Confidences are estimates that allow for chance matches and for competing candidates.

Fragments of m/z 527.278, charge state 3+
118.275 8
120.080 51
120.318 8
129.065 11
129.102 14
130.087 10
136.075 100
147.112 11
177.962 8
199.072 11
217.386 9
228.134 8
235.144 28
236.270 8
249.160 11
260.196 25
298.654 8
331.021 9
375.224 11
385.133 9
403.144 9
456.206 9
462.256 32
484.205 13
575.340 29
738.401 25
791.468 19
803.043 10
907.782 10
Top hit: EGSEVVQLYISDLK, confident
Formula: C70H114N16O25; Intensity explained: 57%; Bonds covered: 7 of 13; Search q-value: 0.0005; From protein: Beta-glucosidase (SAMN05444388_104196, A0A1M5MJ83); Location: 653-666; Organism: Flavobacterium johnsoniae
Identified fragments: {"imm(Y)": 136.075, "y4": 462.256, "y5": 575.340, "y2": 260.196, "y6": 738.401, "y1-H2O": 129.102, "b5-H2O": 484.205, "y3": 375.224, "y1": 147.112, "y1-NH3": 130.087, "b4": 403.144, "b4-H2O": 385.133, "VQ internal": 228.134}

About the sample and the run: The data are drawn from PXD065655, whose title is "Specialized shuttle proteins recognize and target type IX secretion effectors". The sample analysed here came from Flavobacterium johnsoniae. The sample: strain: CJ1827 (streptomycin-resistant derivative of ATCC 17061); material: cell lysate; medium: Casitone Yeast Extract (CYE); extract: anti-GFP co-immunoprecipitation after DSSO cross-linking. Proteins were digested with trypsin. For these measurements the instrument was Q Exactive Plus. Fragments with a clear isotope pattern were recalculated as singly charged ions.